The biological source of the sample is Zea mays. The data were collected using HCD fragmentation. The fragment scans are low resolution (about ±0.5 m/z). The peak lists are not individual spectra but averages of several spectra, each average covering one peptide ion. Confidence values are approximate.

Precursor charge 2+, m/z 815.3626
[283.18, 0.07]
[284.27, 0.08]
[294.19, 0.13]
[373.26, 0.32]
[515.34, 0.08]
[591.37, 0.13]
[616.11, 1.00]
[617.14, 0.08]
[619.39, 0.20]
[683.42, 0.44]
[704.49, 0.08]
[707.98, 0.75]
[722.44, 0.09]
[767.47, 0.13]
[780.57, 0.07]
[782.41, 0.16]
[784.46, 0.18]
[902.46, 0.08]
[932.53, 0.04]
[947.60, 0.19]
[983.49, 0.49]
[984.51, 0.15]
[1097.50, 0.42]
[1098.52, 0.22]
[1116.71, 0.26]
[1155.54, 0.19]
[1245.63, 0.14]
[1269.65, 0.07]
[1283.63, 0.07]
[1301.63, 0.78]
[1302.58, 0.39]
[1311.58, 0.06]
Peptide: NTLGFNHYYEEDK, near certain
Intensity explained: 64%
Bonds covered: 6 of 12
Order not fixed by the main ion series: N1-T2, G4-F5, Y9-K13
Ion assignments:
* 1301.63 = y_10
* 707.98 = y_11 2+
* 983.49 = y_7
* 683.42 = y_5
* 1097.50 = y_8
* 1302.58 = y_10 M+1
* 373.26 = y_3-H2O
* 1098.52 = y_8 M+1
* 619.39 = a_6
* 947.60 = b_8
* 784.46 = b_7
* 984.51 = y_7 M+1
* 767.47 = b_7-NH3
* 515.34 = b_5-H2O
* 1283.63 = y_10-H2O